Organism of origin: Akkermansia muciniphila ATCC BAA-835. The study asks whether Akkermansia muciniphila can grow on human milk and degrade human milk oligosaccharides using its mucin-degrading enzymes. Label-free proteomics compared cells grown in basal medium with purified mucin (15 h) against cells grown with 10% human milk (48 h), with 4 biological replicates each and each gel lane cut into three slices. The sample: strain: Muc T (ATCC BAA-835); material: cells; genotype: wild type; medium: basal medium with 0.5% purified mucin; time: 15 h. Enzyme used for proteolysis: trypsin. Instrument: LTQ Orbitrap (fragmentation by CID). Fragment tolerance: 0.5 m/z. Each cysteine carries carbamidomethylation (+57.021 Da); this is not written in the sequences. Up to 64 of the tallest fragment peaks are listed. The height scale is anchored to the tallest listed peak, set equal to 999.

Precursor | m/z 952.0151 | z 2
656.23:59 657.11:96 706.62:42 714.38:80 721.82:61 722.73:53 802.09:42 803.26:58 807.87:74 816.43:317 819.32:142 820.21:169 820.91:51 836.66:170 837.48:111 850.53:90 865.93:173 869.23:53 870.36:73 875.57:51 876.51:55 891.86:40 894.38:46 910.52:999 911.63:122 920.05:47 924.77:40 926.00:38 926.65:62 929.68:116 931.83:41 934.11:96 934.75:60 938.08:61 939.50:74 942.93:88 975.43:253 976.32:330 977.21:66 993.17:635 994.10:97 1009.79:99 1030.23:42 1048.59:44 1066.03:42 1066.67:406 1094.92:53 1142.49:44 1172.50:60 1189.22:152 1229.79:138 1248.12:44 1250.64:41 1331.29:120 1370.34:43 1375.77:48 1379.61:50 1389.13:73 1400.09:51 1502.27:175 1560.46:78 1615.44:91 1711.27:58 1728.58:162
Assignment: TAVACGNYGVPVAEILLR (99%)
Modified residues: only the fixed ones
Calculated mass: 1902.0033 Da
Matched intensity: 65%
Backbone bonds with an ion: 9 of 17
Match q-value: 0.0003
Neutral mass: 1902.016 Da
Order not fixed by the main ion series: T1-A2, A4-N7, P11-V12, A13-L16
Labelled peaks:
y6 714.38
y8 910.52
y9 1009.79
y10 1066.67
y11 1229.79
y15^2 816.43
y16^2 865.93
b9 894.38
b10 993.17
b12 1189.22
b16 1615.44
b17 1728.58
y10-18 1048.59
b7-18 656.23
b7-17 657.11
b8-18 819.32
b8-17 820.21
b10-18 975.43
b10-17 976.32
b12-17 1172.50
parent-18^2 942.93
y8 iso1 911.63
b10-17 iso1 977.21
b10 iso1 994.10